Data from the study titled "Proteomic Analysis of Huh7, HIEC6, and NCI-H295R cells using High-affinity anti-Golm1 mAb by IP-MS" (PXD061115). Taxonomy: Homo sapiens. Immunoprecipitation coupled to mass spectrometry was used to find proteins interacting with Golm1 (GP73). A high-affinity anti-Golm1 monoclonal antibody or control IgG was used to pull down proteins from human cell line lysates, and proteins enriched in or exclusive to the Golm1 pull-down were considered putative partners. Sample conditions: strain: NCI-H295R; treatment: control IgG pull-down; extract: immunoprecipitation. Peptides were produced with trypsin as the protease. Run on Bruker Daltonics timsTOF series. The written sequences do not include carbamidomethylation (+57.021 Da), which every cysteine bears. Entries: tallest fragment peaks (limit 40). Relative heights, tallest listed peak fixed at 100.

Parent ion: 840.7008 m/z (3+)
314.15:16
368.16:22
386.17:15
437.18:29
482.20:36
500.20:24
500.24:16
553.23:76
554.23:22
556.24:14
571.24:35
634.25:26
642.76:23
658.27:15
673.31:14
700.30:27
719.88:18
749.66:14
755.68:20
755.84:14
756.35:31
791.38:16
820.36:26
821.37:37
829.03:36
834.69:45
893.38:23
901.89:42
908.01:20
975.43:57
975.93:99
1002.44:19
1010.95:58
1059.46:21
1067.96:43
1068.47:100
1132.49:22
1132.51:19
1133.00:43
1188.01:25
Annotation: -
Call: no reliable match
Measured neutral mass: 2519.081 Da